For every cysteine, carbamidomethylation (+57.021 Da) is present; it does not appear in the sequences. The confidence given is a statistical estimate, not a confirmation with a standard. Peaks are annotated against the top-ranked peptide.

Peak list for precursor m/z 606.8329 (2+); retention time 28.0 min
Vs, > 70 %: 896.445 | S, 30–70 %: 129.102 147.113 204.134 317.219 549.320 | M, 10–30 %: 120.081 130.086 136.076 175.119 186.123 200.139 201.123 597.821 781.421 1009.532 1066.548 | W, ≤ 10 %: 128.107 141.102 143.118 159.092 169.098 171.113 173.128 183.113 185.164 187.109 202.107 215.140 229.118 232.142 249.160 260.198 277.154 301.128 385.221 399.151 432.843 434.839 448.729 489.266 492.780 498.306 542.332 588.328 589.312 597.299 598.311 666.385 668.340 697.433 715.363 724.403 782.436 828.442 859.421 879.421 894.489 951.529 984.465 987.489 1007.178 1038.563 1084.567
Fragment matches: 147.113 y1 +K | 204.134 y2 +G | 317.219 y3 +L | 489.266 y5 +GD | 715.363 y7 +PE | 828.442 y8 +L | 492.780 y9 2+ +R | 549.320 y10 2+ +L | 229.118 b2 +DL | 385.221 b3 +R | 498.306 b4 +L | 724.403 b6 +PE | 781.421 b7 +G | 896.445 b8 +D | 448.729 b8 2+ | 1009.532 b9 +L | 1066.548 b10 +G | 129.102 y1-H2O | 130.086 y1-NH3 | 186.123 y2-H2O | 187.109 y2-NH3 | 879.421 b8-NH3 | 201.123 a2 | 1038.563 a10 | 597.821 precursor-H2O 2+ | 598.311 precursor-NH3 2+ | 143.118 int. LG-CO | 171.113 int. LG | 399.151 int. PEGD
Candidate: DLRLPEGDLGK (99%)
Modified residues: none
Chemical formula: C52H89N15O18
Monoisotopic mass: 1211.6510 Da
Mass error: +0.2 ppm
Intensity explained: 73%
Cleavages seen: 9 of 10
Observed mass: 1211.651 Da
Termini: one end was not made by the enzyme

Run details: In terms of species, the sample is from Homo sapiens. Experimental condition: strain: A431; treatment: BH3-mimetic cocktail (ABT-737 plus S63845); dose: 2.5 µM ABT-737, 0.5 µM S63845. Digest: trypsin. Spectra were recorded on Orbitrap Eclipse using HCD fragmentation.